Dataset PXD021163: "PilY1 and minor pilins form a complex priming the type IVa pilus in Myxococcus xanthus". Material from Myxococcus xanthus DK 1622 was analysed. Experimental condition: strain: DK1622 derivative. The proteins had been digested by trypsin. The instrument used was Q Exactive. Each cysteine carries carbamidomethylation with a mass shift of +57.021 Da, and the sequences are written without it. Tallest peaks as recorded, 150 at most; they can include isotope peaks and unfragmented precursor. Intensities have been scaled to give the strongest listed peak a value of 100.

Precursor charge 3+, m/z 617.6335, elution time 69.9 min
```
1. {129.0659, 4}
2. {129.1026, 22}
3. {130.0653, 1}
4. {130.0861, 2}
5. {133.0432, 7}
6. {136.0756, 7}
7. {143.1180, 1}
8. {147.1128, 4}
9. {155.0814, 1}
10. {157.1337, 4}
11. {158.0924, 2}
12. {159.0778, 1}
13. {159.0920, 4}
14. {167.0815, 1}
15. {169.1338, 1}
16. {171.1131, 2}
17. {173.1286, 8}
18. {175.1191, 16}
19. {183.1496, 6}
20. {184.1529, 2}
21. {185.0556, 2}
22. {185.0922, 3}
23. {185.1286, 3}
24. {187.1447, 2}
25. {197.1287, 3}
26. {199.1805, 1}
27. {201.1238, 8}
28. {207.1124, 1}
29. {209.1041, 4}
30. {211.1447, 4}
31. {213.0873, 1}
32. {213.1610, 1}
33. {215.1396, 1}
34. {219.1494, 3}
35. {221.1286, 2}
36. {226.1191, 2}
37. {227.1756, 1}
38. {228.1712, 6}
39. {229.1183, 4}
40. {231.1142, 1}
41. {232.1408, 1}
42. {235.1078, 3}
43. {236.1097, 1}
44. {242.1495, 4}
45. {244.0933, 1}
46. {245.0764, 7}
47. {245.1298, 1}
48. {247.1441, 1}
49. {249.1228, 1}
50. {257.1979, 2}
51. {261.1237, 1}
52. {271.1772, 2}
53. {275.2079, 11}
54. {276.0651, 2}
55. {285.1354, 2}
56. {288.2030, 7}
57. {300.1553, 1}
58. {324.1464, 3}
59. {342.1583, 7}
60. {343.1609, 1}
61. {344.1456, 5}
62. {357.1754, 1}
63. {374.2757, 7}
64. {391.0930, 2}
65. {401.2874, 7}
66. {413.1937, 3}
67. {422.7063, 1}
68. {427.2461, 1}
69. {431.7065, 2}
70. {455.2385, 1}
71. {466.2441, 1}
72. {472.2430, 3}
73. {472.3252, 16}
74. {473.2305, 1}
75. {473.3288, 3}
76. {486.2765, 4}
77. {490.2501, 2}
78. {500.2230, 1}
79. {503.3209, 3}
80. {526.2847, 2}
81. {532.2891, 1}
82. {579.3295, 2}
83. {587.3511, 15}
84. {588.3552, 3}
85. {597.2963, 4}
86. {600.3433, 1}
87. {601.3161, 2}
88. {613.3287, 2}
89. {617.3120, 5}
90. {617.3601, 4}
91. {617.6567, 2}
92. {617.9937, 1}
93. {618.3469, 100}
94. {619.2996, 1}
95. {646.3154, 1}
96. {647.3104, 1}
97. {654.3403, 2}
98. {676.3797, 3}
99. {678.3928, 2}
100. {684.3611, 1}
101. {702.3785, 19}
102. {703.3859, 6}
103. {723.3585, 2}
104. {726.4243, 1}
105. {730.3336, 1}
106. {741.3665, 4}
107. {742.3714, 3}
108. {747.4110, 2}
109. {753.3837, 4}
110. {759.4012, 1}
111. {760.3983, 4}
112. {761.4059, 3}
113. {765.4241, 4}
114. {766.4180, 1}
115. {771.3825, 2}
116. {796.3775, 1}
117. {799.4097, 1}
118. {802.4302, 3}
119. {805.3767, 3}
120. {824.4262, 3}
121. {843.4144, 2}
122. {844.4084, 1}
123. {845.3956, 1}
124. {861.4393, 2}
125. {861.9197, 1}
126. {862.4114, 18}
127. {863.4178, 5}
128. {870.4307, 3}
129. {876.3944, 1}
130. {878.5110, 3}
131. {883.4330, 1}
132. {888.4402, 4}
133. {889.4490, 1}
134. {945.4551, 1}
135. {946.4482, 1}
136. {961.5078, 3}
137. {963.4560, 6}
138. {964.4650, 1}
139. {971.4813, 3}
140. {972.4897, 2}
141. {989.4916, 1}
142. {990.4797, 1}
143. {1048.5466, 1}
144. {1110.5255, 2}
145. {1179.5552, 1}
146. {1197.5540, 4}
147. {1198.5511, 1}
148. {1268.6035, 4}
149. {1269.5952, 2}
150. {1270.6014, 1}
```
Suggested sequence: GALGFHASFTCDDALLR, probability 99%
Chemical formula: C81H123N23O25S | Theoretical neutral mass: 1849.8781 Da | Mass error: +0.3 ppm | Intensity explained: 36% | Bond coverage: 13 of 16 | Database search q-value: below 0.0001 | Organism: Myxococcus xanthus | Observed mass: 1849.879 Da | Residues the ladder does not order: G1-A2, G4-H6
Fragment matches:
| m/z | ion |
|---|---|
| 129.0659 | b2 |
| 133.0432 | C(cam) immonium |
| 158.0924 | y1-NH3 |
| 175.1191 | y1 |
| 242.1495 | b3 |
| 271.1772 | y2-NH3 |
| 288.2030 | y2 |
| 300.1553 | int(DAL) |
| 342.1583 | int(GFH) |
| 343.1609 | int(GFH) isotope |
| 391.0930 | int(CDD) |
| 401.2874 | y3 |
| 413.1937 | int(GFHA) |
| 422.7063 | y7-H2O 2+ |
| 431.7065 | y7 2+ |
| 455.2385 | int(LGFH) |
| 472.3252 | y4 |
| 473.2305 | y8-H2O 2+ |
| 473.3288 | y4 isotope |
| 587.3511 | y5 |
| 588.3552 | y5 isotope |
| 654.3403 | b7 |
| 684.3611 | y6-H2O |
| 702.3785 | y6 |
| 703.3859 | y6 isotope |
| 723.3585 | b8-H2O |
| 741.3665 | b8 |
| 742.3714 | b8 isotope |
| 796.3775 | y14-H2O 2+ |
| 805.3767 | y14 2+ |
| 861.9197 | y15 2+ |
| 862.4114 | y7 |
| 863.4178 | y7 isotope |
| 870.4307 | b9-H2O |
| 888.4402 | b9 |
| 889.4490 | b9 isotope |
| 945.4551 | y8-H2O |
| 963.4560 | y8 |
| 964.4650 | y8 isotope |
| 971.4813 | b10-H2O |
| 972.4897 | b10-H2O isotope |
| 989.4916 | b10 |
| 1110.5255 | y9 |
| 1179.5552 | y10-H2O |
| 1197.5540 | y10 |
| 1198.5511 | y10 isotope |
| 1268.6035 | y11 |